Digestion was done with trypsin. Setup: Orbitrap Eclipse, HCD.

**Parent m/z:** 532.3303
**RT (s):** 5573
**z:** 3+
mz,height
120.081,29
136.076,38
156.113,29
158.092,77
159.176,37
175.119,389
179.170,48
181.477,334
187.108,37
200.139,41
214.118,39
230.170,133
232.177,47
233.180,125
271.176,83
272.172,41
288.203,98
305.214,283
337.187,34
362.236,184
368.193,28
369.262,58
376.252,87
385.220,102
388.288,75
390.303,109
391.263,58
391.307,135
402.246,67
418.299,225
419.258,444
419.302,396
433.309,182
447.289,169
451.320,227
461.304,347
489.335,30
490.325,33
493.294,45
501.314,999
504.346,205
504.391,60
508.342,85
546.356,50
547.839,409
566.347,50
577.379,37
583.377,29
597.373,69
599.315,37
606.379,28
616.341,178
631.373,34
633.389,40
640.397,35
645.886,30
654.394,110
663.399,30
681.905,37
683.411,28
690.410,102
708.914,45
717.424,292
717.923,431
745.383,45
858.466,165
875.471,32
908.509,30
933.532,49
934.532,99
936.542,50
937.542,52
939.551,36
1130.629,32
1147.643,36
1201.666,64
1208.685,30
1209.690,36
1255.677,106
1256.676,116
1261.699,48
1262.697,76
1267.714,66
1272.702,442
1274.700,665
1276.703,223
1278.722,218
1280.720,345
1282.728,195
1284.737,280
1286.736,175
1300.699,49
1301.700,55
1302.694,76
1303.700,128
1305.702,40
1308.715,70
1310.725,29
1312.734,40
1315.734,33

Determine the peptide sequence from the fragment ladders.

Precursor m/z 532.3303, charge 3+, neutral mass 1593.969 Da.

From a start of water plus a proton (19.018), the y ions read from the C-terminal end:
y1 175.119: +156.101 = R
y2 288.203: +113.084 = L/I
y3 402.246: +114.043 = N
y4 501.314: +99.068 = V
y5 616.341: +115.027 = D
y6 745.383: +129.042 = E
y7 858.466: +113.083 = L/I
Between the last y ion and the whole peptide (MH+): 736.51 = K(+304.21) with the terminal +304.21

Assigned peptide [TMTpro]-K[TMTpro]LEDVNIR, theoretical mass 1593.970 Da. These steps cannot tell L from I.

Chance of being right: 99%
Fragment assignments:
ion	m/z
y4	501.314
b4²⁺	547.839
y1	175.119
intact tag	305.214
y5	616.341
y7	858.466
b6²⁺	654.394
y3-NH3	385.220
y2	288.203
y2-NH3	271.176
y1-NH3	158.092
b5²⁺	597.373
y3	402.246
b1²⁺	369.262
y6	745.383
y5-NH3	599.315
b3²⁺	490.325
b6-NH3²⁺	645.886